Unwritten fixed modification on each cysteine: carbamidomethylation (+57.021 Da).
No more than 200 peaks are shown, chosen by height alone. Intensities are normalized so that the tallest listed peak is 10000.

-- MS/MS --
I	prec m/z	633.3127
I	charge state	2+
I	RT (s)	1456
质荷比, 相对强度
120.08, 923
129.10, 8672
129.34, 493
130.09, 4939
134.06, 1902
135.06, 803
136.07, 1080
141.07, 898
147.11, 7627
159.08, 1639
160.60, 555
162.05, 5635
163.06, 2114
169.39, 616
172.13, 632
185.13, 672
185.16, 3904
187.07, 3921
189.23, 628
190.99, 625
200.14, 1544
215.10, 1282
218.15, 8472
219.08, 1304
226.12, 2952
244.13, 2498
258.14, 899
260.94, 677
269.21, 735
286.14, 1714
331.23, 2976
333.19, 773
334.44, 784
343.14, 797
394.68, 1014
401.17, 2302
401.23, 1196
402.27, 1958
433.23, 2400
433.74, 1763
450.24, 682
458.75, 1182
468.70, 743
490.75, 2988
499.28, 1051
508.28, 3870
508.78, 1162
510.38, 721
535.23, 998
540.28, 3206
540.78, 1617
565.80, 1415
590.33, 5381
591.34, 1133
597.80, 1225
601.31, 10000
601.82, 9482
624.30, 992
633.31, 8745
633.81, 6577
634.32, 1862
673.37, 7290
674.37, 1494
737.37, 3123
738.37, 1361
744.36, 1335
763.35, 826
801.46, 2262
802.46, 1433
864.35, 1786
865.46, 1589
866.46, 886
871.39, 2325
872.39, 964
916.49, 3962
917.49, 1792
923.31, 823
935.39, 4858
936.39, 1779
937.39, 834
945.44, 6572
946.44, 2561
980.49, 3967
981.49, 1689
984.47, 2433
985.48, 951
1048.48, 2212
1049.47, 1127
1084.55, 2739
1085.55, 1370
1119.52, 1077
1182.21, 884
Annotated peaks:
ion	m/z
parent-CH4SO^2	601.31
parent-CH4SO^2 13C	601.82
parent^2	633.31
y1-H2O	129.10
y2	218.15
y1	147.11
y7-CH4SO	673.37
parent^2 13C	633.81
y6	590.33
y1-NH3	130.09
b9	935.39
y9	980.49
y9-CH4SO	916.49
b2	187.07
y10-CH4SO^2	508.28
y10^2	540.28
y7	737.37
y9^2	490.75
y3	331.23
internal DK	244.13
b10-CH4SO	984.47
y8^2	433.23
b9-CH4SO	871.39
b4	401.17
y8-CH4SO	801.46
b10	1048.48
y4	402.27
parent^2 13C2	634.32
y9-CH4SO 13C	917.49
b8	864.35
b9 13C	936.39
y8^2 13C	433.74
b3	286.14
y9 13C	981.49
a2	159.08
y10^2 13C	540.78
y8	865.46
y2-H2O	200.14
y7-CH4SO 13C	674.37
y8-CH4SO 13C	802.46
y11-CH4SO^2	565.80
y7 13C	738.37
internal DV	215.10
y11^2	597.80
y8-CH4SO^2	401.23
y9-CH4SO^2	458.75
y10-CH4SO^2 13C	508.78
y6 13C	591.34
b11	1119.52
parent-H2O^2	624.30
b9-CH4SO 13C	872.39
b10-CH4SO 13C	985.48
a3	258.14
y8 13C	866.46
b9 13C2	937.39
internal AL	185.13
Rank 1: ADVDKM(+15.99)GMALAK
Conf.: 99%
Molecular formula: C52H92N14O18S2
Error: -3.7 ppm
Bond coverage: 10 of 11
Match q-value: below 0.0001
Protein match: Elongation factor G (fusA, A5FMY3)
Residues: 437-448
Organism: Flavobacterium johnsoniae
Measured neutral mass: 1264.611 Da
Order not fixed by the main ion series: G7-M8

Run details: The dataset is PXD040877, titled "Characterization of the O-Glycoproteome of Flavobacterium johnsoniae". The sample was prepared from Flavobacterium johnsoniae UW101. Recorded for this sample: strain: UW101; extract: SDS-PAGE gel bands, trypsin digest. Proteolysis: trypsin. Instrument of acquisition: Orbitrap Fusion Lumos.